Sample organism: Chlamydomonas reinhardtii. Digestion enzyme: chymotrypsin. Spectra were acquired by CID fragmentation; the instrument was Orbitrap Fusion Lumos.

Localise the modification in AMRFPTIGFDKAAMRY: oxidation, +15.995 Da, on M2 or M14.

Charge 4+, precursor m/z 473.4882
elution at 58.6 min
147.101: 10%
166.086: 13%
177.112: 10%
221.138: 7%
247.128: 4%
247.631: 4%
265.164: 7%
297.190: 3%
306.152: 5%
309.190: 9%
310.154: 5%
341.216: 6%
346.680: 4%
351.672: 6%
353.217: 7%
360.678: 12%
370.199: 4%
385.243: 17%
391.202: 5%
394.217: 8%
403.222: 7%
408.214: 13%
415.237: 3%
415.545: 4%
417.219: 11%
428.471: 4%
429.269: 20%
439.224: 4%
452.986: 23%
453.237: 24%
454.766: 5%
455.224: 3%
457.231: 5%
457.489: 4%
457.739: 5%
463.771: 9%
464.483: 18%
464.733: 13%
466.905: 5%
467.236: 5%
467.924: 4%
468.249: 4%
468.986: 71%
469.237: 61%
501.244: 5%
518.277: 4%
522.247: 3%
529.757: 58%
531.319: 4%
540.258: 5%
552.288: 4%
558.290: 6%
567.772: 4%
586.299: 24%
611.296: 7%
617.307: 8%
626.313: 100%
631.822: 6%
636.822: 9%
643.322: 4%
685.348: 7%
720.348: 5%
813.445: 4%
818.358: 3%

The site that agrees with b6++ at 360.678, y9++ at 529.757 and y10++ at 586.299 is M2 and not M14. The modified site is M2, giving AM[Oxidation]RFPTIGFDKAAMRY.

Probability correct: 99%
Assignments:
540.258 y4
611.296 y5
306.152 y5++
370.199 y6++
501.244 y8++
529.757 y9++
586.299 y10++
391.202 y10+++
636.822 y11++
685.348 y12++
457.231 y12+++
558.290 y14+++
522.247 b4
310.154 b5++
720.348 b6
360.678 b6++
417.219 b7++
351.672 b6-H2O++
408.214 b7-H2O++
567.772 b10-H2O++
631.822 b11-H2O++
457.489 precursor-CH4SO++++
468.986 precursor-H2O++++
469.237 precursor-NH3++++
457.739 precursor-CH4SO++++ 13C